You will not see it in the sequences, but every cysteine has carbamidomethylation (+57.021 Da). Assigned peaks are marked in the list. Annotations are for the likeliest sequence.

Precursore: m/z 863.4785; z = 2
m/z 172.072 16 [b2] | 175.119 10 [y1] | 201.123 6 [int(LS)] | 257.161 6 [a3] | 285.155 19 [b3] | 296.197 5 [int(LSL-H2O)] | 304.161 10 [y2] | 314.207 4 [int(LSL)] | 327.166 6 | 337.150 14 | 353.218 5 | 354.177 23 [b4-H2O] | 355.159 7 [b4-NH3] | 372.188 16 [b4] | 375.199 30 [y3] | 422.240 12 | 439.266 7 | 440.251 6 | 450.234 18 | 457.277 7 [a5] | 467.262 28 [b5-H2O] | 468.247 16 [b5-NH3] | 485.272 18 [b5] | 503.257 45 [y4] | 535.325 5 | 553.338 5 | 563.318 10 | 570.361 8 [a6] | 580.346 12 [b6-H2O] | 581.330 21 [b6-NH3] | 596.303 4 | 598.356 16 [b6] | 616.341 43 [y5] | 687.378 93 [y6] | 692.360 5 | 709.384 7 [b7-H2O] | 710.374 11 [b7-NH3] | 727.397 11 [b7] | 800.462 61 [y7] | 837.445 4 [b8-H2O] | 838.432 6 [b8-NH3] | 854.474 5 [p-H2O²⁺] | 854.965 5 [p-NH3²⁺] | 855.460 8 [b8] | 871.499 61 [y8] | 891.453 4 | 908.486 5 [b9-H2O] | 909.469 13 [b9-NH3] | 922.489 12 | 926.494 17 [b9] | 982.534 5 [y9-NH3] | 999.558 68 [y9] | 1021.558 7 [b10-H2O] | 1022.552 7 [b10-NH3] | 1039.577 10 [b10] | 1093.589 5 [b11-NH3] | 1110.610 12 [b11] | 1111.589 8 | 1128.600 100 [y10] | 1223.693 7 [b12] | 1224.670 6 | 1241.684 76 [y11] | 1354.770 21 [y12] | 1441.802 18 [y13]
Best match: GNLSLLEQAIALQAER
Confidence in the match: very strong
Other contenders: n/a
Elemental formula: C74H128N22O25
Monoisotopic mass: 1724.9421 Da
Matched intensity: 89%
Stretches of unproven order: G1-N2

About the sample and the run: The sample: run type: standard. These are HCD spectra. Material: synthetic peptides.